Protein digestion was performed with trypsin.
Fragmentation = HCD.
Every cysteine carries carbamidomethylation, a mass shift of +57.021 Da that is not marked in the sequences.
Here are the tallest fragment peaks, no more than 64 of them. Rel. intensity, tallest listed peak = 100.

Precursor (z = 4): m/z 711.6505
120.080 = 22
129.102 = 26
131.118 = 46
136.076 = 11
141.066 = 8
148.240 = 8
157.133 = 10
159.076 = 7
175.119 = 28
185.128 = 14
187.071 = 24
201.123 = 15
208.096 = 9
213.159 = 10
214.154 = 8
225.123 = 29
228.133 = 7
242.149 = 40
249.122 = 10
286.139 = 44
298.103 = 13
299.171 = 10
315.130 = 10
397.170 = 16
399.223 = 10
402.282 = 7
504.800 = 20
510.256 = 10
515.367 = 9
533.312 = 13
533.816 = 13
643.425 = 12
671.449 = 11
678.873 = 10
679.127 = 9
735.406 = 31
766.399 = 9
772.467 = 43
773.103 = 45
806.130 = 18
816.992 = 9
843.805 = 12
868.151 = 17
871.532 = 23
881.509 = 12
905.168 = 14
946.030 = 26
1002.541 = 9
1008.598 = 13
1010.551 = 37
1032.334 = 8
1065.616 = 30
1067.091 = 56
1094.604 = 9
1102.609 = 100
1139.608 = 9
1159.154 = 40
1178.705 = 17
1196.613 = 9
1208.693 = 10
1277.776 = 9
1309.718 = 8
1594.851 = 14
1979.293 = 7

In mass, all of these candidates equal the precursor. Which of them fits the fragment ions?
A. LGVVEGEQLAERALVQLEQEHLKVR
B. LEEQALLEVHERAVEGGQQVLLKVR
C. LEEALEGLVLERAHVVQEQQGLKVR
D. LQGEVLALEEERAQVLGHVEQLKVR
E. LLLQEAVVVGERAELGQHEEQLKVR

LQGEVLALEEERAQVLGHVEQLKVR, choice D.

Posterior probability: 99%
Peak assignments: 157.133 = int LA-CO | 159.076 = int GE-CO | 175.119 = y1 | 185.128 = int LA | 187.071 = int GE | 213.159 = int VL | 214.154 = a2 | 225.123 = b2-NH3 | 228.133 = int QV | 242.149 = b2 | 286.139 = int GEV | 299.171 = b3 | 315.130 = int QGE | 399.223 = int GEVL | 402.282 = y3 | 504.800 = y8^2 | 510.256 = b5-NH3 | 515.367 = y4 | 533.312 = y9^2 | 533.816 = y9^2+i | 643.425 = y5 | 735.406 = y19^3 | 772.467 = y6 | 773.103 = y20^3 | 806.130 = y21^3 | 816.992 = y14^2 | 868.151 = y23^3 | 871.532 = y7 | 881.509 = y15^2 | 946.030 = y16^2 | 1008.598 = y8 | 1010.551 = y17^2 | 1065.616 = y9 | 1067.091 = y18^2 | 1102.609 = y19^2 | 1159.154 = y20^2 | 1178.705 = y10 | 1208.693 = y21^2 | 1277.776 = y11